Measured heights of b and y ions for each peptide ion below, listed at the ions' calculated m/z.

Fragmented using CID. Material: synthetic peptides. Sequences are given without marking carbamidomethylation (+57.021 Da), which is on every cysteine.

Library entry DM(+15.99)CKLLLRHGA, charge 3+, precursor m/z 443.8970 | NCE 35
147.076 3 y2
263.070 3 b2
277.164 4 y5++
284.135 5 y3
332.643 2 b5++
333.706 4 y6++
389.185 4 b6++
390.248 6 y7++
423.100 100 b3
454.295 2 y8++
523.778 4 b8++
534.311 44 y9++
551.195 7 b4
553.320 25 y5
592.307 10 b9++
607.828 4 y10++
620.818 4 b10++
664.279 7 b5
666.405 8 y6
777.363 2 b6
779.489 2 y7

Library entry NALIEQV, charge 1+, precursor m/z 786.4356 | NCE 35
246.145 3 y2
299.171 36 b3
375.187 17 y3
412.255 47 b4
488.271 23 y4
541.298 57 b5
601.356 17 y5
669.357 100 b6
672.393 3 y6

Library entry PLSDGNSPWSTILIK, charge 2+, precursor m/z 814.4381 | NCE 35
260.197 5 y2
298.176 6 b3
373.281 12 y3
413.203 24 b4
470.225 3 b5
479.292 2 y8++
486.365 8 y4
522.808 3 y9++
579.830 1 y10++
584.267 12 b6
587.413 8 y5
608.340 3 y11++
665.854 3 y12++
671.299 13 b7
674.445 17 y6
709.370 8 y13++
765.912 4 y14++
768.352 5 b8
860.524 5 y7
954.432 5 b9
957.577 100 y8
1041.464 3 b10
1044.609 43 y9
1142.511 6 b11
1158.652 15 y10
1215.673 46 y11
1255.595 17 b12
1330.700 15 y12
1368.679 17 b13
1417.732 50 y13
1481.763 13 b14
1530.816 2 y14

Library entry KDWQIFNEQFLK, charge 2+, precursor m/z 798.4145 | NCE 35
244.129 4 b2
260.197 5 y2
389.708 2 y6++
407.265 9 y3
430.208 9 b3
531.256 2 b8++
535.324 13 y4
558.267 4 b4
583.814 1 y9++
595.285 2 b9++
664.366 25 y5
668.820 7 b10++
671.351 24 b5
676.854 2 y10++
725.362 3 b11++
734.367 1 y11++
778.409 27 y6
818.420 12 b6
925.478 100 y7
932.462 5 b7
1038.562 51 y8
1061.505 16 b8
1166.620 20 y9
1189.564 15 b9
1336.632 20 b10
1352.700 32 y10
1449.716 17 b11
1467.727 34 y11

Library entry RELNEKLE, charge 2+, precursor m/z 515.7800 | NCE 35
148.060 1 y1
261.145 20 y2
286.151 3 b2
385.711 4 b6++
389.239 4 y3
399.235 7 b3
442.253 100 b7++
642.321 26 b5
745.409 1 y6
770.416 53 b6
883.500 2 b7

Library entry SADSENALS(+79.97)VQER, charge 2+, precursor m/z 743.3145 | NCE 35
274.103 5 b3
304.162 16 y2
361.135 2 b4
432.220 75 y3
441.708 3 y7++
490.178 11 b5
498.729 3 y8++
531.289 19 y4
563.250 2 y9++
604.221 19 b6
606.766 13 y10++
664.280 7 y11++
675.258 29 b7
698.287 100 y5
699.798 33 y12++
788.342 24 b8
811.371 33 y6
882.408 25 y7
996.451 37 y8
1054.409 7 b10
1125.494 2 y9
1182.467 6 b11
1212.526 8 y10
1311.510 5 b12

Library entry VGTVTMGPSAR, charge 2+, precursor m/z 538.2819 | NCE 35
258.145 7 b3
357.213 11 b4
430.241 37 y4
458.261 7 b5
460.237 13 y9++
487.262 100 y5
488.748 17 y10++
589.301 24 b6
618.303 48 y6
646.323 11 b7
719.350 93 y7
818.419 13 y8
901.445 2 b10
919.467 2 y9
976.488 2 y10

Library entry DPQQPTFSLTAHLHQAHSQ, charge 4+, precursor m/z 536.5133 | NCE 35
213.087 3 b2
234.108 3 y2
285.635 2 y5++
341.146 5 b3
343.506 1 y9+++
354.165 5 y6++
371.167 3 y3
377.188 7 y10+++
410.707 3 y7++
414.883 13 y11+++
442.204 10 y4
443.893 10 y12+++
469.204 23 b4
479.236 35 y8++
492.916 28 y13+++
514.755 36 y9++
525.263 3 b14+++
526.599 2 y14+++
558.950 100 y15+++
565.279 60 y10++
566.257 57 b5
567.950 4 b15+++
570.263 5 y5
601.636 11 y16+++
621.821 24 y11++
637.315 6 b17+++
644.322 20 y17+++
662.320 3 b12++
665.337 49 y12++
666.326 88 b18+++
667.305 24 b6
676.673 3 y18+++
707.322 4 y6
718.862 1 b13++
738.871 35 y13++
787.392 4 b14++
789.395 4 y14++
814.373 11 b7
820.406 3 y7
837.921 2 y15++
901.405 8 b8
901.950 5 y16++
1014.489 2 b9

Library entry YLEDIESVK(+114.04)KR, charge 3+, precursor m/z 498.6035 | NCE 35
277.155 11 b2
366.230 3 y5++
430.751 2 y6++
487.293 7 y7++
544.807 8 y8++
545.352 5 y3
609.328 100 y9++
665.870 22 y10++

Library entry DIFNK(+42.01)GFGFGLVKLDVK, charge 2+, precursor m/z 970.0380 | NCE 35
361.208 11 y3
376.187 4 b3
474.292 22 y4
490.230 8 b4
534.761 2 b9++
538.329 3 y10++
602.387 32 y5
619.814 10 b11++
660.335 30 b5
701.456 8 y6
717.357 2 b6
725.427 18 y13++
733.396 14 b13++
782.448 20 y14++
789.938 6 b14++
814.540 7 y7
847.451 35 b15++
855.983 66 y15++
864.425 7 b7
871.561 38 y8
896.985 22 b16++
912.525 51 y16++
921.446 17 b8
1018.630 19 y9
1068.515 6 b9
1075.651 40 y10
1125.536 9 b10
1222.719 15 y11
1238.620 8 b11
1279.741 71 y12
1337.689 10 b12
1449.846 10 y13
1465.784 9 b13
1563.889 10 y14
1578.868 15 b14
1693.895 100 b15
1710.958 2 y15
1792.963 11 b16

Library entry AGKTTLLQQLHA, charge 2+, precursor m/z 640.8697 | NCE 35
227.114 18 y2
257.161 10 b3
286.674 9 b6++
340.198 10 y3
343.216 1 b7++
355.203 22 y6++
358.208 14 b4
407.245 4 b8++
411.745 3 y7++
459.256 13 b5
462.269 4 y8++
468.257 22 y4
471.274 4 b9++
512.793 8 y9++
527.816 12 b10++
572.340 31 b6
576.840 34 y10++
596.315 100 y5
605.351 33 y11++
685.424 27 b7
709.399 51 y6
813.483 15 b8
822.483 25 y7
923.531 33 y8
941.541 11 b9
1024.579 42 y9
1054.625 27 b10